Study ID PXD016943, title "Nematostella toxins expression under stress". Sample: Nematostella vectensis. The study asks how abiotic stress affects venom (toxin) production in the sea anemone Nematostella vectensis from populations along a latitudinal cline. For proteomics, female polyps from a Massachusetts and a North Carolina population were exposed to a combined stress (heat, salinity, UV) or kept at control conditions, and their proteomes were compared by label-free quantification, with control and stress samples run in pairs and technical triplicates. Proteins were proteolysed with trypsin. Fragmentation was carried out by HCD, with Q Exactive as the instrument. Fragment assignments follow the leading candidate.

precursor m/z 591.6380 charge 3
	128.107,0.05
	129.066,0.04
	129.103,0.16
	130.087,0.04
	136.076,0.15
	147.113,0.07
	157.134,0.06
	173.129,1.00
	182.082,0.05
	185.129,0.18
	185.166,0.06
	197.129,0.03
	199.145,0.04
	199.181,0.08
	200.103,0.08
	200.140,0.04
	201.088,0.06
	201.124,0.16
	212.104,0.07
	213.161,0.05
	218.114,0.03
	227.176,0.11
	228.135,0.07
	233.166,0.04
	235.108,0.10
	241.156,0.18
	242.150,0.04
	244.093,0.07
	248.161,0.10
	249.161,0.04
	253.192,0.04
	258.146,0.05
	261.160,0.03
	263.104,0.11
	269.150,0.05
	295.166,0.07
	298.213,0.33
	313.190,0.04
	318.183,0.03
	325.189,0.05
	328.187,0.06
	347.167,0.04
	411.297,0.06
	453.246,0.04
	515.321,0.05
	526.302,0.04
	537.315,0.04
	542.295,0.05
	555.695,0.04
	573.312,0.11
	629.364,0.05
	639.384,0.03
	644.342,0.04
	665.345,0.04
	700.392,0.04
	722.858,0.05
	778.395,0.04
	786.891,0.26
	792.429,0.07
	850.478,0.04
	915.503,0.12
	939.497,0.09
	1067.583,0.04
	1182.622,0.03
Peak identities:
129.066 → GA internal
129.103 → y1-H2O
130.087 → y1-NH3
136.076 → imm(Y)
147.113 → y1
173.129 → a2
201.124 → b2
235.108 → DF-CO internal
242.150 → IGA internal
244.093 → GAD internal
248.161 → y2
249.161 → y5-H2O++
258.146 → b3
263.104 → DF internal
515.321 → y5
629.364 → y6
665.345 → y11++
722.858 → y12++
786.891 → y14++
792.429 → y7
939.497 → y8
1067.583 → y9
1182.622 → y10
First choice: SIGADFDKFYNGPLTK (confidence 99%)
Mods: none | Precursor error: +7.9 ppm | Matched intensity: 51% | Cleavages seen: 12 of 15 | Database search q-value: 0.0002 | From protein: Uncharacterized protein (NEMVEDRAFT_v1g243369, A7S7F4)